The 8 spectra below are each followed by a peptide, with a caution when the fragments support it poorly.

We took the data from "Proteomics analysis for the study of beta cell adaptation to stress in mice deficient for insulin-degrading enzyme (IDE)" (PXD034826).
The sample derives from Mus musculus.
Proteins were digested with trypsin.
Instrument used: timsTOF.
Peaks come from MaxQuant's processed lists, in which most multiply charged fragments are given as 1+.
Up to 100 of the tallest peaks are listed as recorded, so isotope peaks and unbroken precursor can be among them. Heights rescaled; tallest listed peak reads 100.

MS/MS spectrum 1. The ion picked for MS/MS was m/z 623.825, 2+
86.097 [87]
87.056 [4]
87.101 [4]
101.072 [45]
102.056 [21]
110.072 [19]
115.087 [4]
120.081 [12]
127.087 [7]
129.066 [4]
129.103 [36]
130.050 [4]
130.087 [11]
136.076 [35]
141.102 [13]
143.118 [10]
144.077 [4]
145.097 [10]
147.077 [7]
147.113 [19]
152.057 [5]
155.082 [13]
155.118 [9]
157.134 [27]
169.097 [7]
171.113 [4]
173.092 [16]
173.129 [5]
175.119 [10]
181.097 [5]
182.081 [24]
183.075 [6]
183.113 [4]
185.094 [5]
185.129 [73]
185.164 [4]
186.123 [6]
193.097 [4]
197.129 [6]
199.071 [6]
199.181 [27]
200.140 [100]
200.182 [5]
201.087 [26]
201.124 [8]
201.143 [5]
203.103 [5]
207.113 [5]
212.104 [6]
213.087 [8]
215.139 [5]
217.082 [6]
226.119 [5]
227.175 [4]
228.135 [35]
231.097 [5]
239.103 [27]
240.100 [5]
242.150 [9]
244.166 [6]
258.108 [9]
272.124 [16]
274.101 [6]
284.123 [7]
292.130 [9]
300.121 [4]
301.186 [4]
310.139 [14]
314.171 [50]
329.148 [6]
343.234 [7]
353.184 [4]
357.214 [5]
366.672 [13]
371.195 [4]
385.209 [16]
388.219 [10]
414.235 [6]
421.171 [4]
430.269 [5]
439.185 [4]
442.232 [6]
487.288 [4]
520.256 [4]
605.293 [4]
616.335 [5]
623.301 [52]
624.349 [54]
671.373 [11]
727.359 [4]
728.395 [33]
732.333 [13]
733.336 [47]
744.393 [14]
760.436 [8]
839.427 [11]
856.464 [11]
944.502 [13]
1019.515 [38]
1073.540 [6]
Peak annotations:
147.113  y1 +K
343.234  y3 +PV
430.269  y4 +S
671.373  y7 +PGS
728.395  y8 +G
1019.515  y10 +YQ
129.066  b1 +(+57.02)-A
228.135  b2 +V
129.103  y1-18
130.087  y1-17
839.427  y9-17
101.072  a1
200.140  a2
212.104  GPG internal
272.124  SSP internal
329.148  PGSS internal
371.195  SSPV internal
136.076  immonium Y
Proposed sequence: (+57.02)-AVYQGPGSSPVK
Probability correct: 0.80
Other candidates: -

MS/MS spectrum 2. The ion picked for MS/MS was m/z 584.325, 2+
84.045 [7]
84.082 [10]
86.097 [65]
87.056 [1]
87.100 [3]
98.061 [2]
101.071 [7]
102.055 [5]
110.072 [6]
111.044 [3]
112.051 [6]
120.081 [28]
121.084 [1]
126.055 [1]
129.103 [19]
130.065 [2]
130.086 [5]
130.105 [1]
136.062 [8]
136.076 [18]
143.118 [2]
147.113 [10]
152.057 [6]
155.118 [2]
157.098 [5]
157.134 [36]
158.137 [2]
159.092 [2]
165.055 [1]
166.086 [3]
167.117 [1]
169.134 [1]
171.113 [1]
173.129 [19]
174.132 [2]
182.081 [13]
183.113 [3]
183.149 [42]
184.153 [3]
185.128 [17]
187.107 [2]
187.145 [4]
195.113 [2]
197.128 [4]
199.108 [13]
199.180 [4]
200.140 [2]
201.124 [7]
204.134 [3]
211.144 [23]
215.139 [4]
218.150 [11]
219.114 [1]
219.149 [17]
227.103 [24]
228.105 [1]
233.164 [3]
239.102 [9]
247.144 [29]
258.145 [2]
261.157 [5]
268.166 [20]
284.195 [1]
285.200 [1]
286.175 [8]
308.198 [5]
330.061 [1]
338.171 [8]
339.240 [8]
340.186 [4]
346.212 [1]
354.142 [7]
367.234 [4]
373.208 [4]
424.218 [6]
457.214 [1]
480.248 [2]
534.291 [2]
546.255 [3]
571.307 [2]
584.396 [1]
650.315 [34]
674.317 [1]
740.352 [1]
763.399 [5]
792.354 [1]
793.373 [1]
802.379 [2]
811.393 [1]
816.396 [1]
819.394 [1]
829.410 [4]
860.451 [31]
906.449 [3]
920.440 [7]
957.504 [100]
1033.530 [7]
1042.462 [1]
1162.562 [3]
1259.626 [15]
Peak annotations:
147.113  y1 +K
204.134  y2 +G
261.157  y3 +G
424.218  y4 +Y
650.315  y6 +PE
763.399  y7 +L
860.451  y8 +P
957.504  y9 +P
211.144  b2 +PL
308.198  b3 +P
129.103  y1-18
130.086  y1-17
187.107  y2-17
183.149  a2
167.117  PP-28 internal
195.113  PP internal
199.108  PE-28 internal
227.103  PE internal
340.186  LPE internal
534.291  PPLPE internal
84.045  immonium E-18
84.082  immonium K-17
86.097  immonium L/I
102.055  immonium E
136.076  immonium Y
87.100  immonium L/I isotope
130.105  y1-18 isotope
184.153  a2 isotope
228.105  PE internal isotope
Proposed sequence: PLPPLPEYGGK
Probability correct: 0.99
Other candidates: -
Mods: none | Calculated mass: 1166.6336 Da | Matched intensity: 53% | Species: Mus musculus | Cleavage: one end was not made by the enzyme | Residues the ladder does not order: P1-L2, P6-E7

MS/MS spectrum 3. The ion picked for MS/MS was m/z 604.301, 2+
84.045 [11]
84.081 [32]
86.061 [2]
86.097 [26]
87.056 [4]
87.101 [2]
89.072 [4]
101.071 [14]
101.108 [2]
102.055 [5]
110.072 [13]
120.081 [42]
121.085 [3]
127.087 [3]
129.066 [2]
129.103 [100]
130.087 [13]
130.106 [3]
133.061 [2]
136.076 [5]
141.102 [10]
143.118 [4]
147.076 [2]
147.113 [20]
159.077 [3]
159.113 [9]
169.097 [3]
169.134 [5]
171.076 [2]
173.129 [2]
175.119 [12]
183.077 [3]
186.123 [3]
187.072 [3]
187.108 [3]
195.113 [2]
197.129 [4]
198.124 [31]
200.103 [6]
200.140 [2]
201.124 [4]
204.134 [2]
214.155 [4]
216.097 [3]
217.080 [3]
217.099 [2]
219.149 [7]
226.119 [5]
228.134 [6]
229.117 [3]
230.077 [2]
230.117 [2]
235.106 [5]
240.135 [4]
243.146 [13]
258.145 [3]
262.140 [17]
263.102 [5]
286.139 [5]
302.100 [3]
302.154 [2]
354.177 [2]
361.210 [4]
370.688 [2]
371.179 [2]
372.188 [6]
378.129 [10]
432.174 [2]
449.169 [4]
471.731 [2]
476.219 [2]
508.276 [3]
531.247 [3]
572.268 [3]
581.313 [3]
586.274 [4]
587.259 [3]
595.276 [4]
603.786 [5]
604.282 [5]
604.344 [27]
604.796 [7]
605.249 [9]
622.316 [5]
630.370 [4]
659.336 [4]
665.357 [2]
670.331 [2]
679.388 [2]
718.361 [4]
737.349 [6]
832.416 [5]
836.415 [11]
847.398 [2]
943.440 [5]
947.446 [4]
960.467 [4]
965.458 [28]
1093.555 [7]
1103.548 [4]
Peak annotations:
147.113  y1 +K
262.140  y2 +D
361.210  y3 +V
508.276  y4 +F
622.316  y5 +N
737.349  y6 +D
836.415  y7 +V
965.458  y8 +E
1093.555  y9 +K
243.146  b2 +(+57.02)-GK
372.188  b3 +E
847.398  b7
531.247  b9^2 +VD
129.103  y1-18
130.087  y1-17
947.446  y8-18
226.119  b2-17
354.177  b3-18
87.056  a1
84.045  immonium E-18
84.081  immonium K-17
101.108  immonium K
102.055  immonium E
120.081  immonium F
121.085  immonium F isotope
130.106  y1-18 isotope
Proposed sequence: (+57.02)-GKEVDNFVDK
Probability correct: 0.80
Other candidates: -

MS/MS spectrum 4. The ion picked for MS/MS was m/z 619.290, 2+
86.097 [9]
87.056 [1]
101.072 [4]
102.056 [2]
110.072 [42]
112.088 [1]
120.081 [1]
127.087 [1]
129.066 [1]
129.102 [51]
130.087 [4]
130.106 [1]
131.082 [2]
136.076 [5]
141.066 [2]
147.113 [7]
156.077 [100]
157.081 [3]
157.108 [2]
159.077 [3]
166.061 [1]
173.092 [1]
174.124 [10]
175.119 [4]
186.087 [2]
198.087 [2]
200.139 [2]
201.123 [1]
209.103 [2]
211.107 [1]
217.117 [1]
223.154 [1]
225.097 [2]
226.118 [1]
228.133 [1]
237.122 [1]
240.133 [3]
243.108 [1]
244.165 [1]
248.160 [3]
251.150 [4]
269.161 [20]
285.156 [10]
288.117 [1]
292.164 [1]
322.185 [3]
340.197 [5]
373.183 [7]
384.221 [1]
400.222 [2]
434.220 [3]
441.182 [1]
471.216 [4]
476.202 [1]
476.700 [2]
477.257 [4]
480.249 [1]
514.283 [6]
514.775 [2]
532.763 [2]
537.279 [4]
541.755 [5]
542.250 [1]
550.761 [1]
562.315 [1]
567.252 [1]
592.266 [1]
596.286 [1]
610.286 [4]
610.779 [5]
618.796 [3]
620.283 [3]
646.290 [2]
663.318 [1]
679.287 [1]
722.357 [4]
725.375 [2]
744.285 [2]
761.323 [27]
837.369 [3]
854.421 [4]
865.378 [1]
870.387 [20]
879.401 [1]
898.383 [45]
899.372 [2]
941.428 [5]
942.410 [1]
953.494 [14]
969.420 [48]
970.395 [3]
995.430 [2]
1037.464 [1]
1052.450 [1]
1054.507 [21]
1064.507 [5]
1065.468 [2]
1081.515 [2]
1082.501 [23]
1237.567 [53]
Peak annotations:
156.077  y1 +H
269.161  y2 +L
340.197  y3 +A
477.257  y4 +H
373.183  b3 +RTD
761.323  b6 +LC(+57.02)D
898.383  b7 +H
969.420  b8 +A
1082.501  b9 +L
541.755  b9^2
251.150  y2-18
322.185  y3-18
441.182  b7-17^2
476.700  b8-17^2
1065.468  b9-17
870.387  a7
941.428  a8
1054.507  a9
610.286  precursor-18^2
610.779  precursor-17^2
1237.567  precursor
209.103  HA internal
86.097  immonium L/I
110.072  immonium H
112.088  immonium R-17
157.081  y1 isotope
Proposed sequence: RTDLC(+57.02)DHALH
Probability correct: 0.99
Other candidates: -
Mods: carbamidomethylation on C5 | Calculated mass: 1236.5670 Da | Matched intensity: 67% | Species: Mus musculus | Cleavage: one end was not made by the enzyme | Residues the ladder does not order: R1-D3, L4-D6

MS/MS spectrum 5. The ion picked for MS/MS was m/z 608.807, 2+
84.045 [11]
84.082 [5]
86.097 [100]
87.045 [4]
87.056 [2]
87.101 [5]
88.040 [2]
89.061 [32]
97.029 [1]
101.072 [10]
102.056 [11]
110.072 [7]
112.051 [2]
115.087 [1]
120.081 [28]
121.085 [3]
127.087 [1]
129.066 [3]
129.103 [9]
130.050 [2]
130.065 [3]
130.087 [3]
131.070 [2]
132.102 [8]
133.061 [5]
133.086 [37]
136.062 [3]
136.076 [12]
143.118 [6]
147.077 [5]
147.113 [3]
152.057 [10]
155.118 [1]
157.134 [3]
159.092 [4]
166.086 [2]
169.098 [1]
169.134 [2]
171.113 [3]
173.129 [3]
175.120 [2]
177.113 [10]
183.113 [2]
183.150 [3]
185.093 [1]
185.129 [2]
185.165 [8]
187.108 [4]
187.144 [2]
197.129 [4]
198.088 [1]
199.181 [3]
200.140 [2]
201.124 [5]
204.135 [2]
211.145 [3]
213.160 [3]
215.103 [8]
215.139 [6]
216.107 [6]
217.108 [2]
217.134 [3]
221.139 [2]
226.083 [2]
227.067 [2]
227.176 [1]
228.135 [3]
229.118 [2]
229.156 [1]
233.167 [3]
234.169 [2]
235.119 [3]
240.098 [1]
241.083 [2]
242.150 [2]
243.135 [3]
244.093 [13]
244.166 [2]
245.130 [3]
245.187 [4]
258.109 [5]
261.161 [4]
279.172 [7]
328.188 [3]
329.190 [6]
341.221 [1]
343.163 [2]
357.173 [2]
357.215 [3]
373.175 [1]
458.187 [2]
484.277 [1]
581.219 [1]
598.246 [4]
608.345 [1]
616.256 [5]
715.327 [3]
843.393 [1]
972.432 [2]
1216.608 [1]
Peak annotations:
132.102  y1 +L
245.187  y2 +L
244.093  b2 +DQ
343.163  b3 +V
458.187  b4 +D
616.256  b6 +SA
715.327  b7 +V
843.393  b8 +Q
972.432  b9 +E
227.176  y2-18
484.277  y4-18
226.083  b2-18
227.067  b2-17
598.246  b6-18
88.040  a1
1216.608  precursor
373.175  VDSA internal
84.045  immonium E-18
86.097  immonium L/I
101.072  immonium Q
102.056  immonium E
87.101  immonium L/I isotope
Proposed sequence: DQVDSAVQELL
Probability correct: 0.90
Other candidates: -
Mods: none | Calculated mass: 1215.5983 Da | Matched intensity: 35% | Species: Mus musculus | Cleavage: one end was not made by the enzyme | Residues the ladder does not order: D1-Q2, S5-A6

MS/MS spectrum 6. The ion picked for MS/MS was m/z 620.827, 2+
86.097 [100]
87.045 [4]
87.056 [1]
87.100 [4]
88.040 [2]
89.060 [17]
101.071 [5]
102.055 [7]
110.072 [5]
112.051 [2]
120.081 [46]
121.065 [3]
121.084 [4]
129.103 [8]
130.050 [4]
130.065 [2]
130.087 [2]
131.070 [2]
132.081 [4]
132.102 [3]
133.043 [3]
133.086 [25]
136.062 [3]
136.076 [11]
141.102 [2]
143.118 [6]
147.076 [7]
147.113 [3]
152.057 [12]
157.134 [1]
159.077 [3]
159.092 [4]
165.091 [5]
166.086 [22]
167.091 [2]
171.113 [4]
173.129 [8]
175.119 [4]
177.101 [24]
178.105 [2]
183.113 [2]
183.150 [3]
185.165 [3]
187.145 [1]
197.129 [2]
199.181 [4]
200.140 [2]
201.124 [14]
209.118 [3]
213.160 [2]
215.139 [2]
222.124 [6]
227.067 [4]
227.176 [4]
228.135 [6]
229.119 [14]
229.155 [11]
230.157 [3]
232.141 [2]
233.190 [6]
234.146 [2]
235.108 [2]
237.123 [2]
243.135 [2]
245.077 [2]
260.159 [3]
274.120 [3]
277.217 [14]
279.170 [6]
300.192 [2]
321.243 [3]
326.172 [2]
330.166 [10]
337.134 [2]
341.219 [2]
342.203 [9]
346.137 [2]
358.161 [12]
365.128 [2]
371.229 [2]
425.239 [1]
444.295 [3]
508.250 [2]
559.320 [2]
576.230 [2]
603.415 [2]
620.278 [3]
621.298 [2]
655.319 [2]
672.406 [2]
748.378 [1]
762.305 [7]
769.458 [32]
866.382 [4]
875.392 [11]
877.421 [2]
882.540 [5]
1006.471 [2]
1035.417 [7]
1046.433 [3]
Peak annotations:
166.086  y1 +F
279.170  y2 +L
201.124  b2 +TV
300.192  b3 +V
371.229  b4 +A
183.113  b2-18
173.129  a2
86.097  immonium L/I
88.040  immonium D
102.055  immonium E
120.081  immonium F
87.100  immonium L/I isotope
121.084  immonium F isotope
167.091  y1 isotope
Proposed sequence: TVVAFETDVLF
Probability correct: 0.85
Other candidates: -
Mods: none | Calculated mass: 1239.6387 Da | Matched intensity: 34% | Species: Mus musculus | Cleavage: one end was not made by the enzyme | Residues the ladder does not order: T1-V2, F5-V9

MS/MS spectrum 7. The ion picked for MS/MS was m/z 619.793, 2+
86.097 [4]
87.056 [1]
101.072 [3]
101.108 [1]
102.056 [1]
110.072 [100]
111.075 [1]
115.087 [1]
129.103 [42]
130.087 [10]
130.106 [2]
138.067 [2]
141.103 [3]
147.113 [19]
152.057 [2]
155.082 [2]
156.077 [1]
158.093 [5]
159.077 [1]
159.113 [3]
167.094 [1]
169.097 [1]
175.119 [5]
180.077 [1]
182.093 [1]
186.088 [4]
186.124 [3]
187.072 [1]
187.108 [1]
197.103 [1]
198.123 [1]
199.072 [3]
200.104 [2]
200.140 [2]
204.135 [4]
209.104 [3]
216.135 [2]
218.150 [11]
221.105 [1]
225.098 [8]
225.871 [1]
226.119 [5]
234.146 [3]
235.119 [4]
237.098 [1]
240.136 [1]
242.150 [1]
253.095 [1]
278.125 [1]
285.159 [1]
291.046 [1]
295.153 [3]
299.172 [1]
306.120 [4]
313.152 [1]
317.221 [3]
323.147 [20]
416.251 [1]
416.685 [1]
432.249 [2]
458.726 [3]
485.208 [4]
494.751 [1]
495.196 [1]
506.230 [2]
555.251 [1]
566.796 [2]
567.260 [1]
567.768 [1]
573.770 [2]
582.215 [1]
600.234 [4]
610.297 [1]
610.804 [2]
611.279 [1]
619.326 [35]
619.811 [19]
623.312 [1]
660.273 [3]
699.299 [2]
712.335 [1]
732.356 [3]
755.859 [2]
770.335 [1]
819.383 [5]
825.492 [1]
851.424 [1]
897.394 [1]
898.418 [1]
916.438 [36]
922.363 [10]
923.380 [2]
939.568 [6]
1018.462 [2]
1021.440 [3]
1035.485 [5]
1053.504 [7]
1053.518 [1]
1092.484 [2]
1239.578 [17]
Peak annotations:
147.113  y1 +K
218.150  y2 +A
317.221  y3 +V
432.249  y4 +D
732.356  y8
819.383  y9 +S
916.438  y10 +P
458.726  y10^2
1053.504  y11 +H
186.088  b2 +(+57.02)-GA
323.147  b3 +H
922.363  b10
1021.440  b11 +V
1092.484  b12 +A
129.103  y1-18
130.087  y1-17
200.140  y2-18
898.418  y10-18
1035.485  y11-18
87.056  a1
158.093  a2
295.153  a3
611.279  precursor-17^2
159.077  AD-28 internal
187.072  AD internal
209.104  AH internal
235.119  HP internal
101.108  immonium K
110.072  immonium H
111.075  immonium H isotope
130.106  y1-18 isotope
Proposed sequence: (+57.02)-GAHPSGGADDVAK
Probability correct: 0.70
Other candidates: -

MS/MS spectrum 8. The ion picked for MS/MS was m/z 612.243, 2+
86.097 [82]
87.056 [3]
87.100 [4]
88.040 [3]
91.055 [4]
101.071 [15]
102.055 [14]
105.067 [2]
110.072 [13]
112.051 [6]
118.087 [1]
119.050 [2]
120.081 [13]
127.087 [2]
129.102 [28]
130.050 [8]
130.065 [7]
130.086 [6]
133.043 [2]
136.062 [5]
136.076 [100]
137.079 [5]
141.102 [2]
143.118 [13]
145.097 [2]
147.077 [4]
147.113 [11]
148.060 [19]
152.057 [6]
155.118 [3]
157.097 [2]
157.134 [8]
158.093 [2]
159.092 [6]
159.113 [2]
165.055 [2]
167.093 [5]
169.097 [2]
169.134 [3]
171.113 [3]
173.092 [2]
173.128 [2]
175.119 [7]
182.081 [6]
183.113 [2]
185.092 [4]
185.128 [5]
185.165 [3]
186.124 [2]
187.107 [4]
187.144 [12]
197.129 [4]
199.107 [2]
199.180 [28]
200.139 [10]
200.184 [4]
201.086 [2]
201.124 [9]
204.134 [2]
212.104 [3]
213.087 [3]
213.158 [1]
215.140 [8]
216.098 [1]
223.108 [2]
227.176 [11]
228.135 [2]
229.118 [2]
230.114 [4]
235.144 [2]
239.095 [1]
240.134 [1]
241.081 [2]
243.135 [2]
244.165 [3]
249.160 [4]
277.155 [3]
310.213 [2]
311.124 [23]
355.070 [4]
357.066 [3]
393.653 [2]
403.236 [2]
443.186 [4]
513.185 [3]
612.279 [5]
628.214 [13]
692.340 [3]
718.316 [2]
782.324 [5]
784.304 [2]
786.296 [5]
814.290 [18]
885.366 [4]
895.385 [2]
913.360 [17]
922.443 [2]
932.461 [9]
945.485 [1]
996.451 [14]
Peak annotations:
148.060  y1 +E
311.124  y2 +Y
513.185  b4
628.214  b5 +D
814.290  b6 +W
913.360  b7 +V
130.050  y1-18
786.296  a6
885.366  a7
88.040  immonium D
102.055  immonium E
110.072  immonium H
133.043  immonium C(cam)
136.076  immonium Y
159.092  immonium W
137.079  immonium Y isotope
Proposed sequence: (+57.02)-SC(+57.02)AHDWVYE
Probability correct: 0.55
Other candidates: -